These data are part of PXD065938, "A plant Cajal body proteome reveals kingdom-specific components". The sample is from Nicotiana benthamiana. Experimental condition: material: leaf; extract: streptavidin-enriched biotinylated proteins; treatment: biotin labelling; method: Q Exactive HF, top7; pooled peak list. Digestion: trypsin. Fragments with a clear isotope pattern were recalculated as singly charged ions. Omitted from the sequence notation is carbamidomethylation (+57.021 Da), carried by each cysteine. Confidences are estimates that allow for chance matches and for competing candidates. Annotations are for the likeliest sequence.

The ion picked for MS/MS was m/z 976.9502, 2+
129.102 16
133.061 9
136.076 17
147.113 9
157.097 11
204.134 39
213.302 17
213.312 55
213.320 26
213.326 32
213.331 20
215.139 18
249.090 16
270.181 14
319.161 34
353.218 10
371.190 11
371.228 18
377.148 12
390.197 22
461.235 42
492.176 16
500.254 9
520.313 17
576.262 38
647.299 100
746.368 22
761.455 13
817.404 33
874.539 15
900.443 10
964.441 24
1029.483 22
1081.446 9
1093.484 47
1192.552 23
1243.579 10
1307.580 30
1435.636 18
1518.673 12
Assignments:
147.113 → y1 +K
204.134 → y2 +G
319.161 → y3 +D
390.197 → y4 +A
461.235 → y5 +A
576.262 → y6 +D
647.299 → y7 +A
746.368 → y8 +V
817.404 → y9 +A
964.441 → y10 +M(ox)
1093.484 → y11 +E
1192.552 → y12 +V
1307.580 → y13 +D
1435.636 → y14 +Q
157.097 → b2 +GV
270.181 → b3 +I
371.228 → b4 +T
900.443 → y10-CH4SO
1029.483 → y11-CH4SO
1243.579 → y13-CH4SO
1518.673 → y15-CH4SO
353.218 → b4-H2O
500.254 → b5-H2O
129.102 → a2
215.139 → internal-IT
249.090 → internal-TM(ox)
377.148 → internal-TM(ox)Q
492.176 → internal-TM(ox)QD
What it could be:
  GVITM(ox)QDVEM(ox)AVADAADGK (almost certain)
Monoisotopic mass: 1951.8867 Da
Precursor error: -0.4 ppm
Share of listed intensity explained: 74%
Observed mass: 1951.886 Da
Order not shown by the fragments: G1-V2